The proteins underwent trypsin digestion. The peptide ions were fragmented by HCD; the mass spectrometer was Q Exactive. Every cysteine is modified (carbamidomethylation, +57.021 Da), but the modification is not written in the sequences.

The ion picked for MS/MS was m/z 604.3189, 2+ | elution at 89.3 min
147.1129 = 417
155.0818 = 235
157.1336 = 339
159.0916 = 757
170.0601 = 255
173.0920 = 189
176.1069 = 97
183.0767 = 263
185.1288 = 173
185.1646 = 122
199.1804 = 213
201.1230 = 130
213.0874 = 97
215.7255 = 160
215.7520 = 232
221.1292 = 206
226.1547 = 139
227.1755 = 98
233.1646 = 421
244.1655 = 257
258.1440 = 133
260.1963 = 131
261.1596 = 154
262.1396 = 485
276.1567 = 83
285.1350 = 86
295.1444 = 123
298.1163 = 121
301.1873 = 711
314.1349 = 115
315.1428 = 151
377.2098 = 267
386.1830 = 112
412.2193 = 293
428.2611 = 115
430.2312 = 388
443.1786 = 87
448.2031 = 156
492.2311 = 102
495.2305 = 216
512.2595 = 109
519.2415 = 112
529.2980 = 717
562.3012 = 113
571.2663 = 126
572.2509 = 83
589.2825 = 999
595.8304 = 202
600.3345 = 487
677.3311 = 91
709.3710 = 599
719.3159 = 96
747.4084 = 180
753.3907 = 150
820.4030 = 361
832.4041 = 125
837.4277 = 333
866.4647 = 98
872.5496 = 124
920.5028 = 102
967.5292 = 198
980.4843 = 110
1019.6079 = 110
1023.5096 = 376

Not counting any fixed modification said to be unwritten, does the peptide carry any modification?
None.

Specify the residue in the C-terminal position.
Lysine (K).

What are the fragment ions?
{"y1": 147.11, "y2": 260.20, "y5": 562.30, "y6": 709.37, "y7": 837.43, "y8": 1023.51, "y8^2+": 512.26, "b2": 185.13, "y7-NH3": 820.40, "a2": 157.13, "imm. W": 159.09}

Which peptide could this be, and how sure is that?
  ALWQFNGMIK (99%)

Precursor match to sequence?
A theoretical m/z of 604.3183 puts the error at +1.1 ppm.

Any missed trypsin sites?
It has none.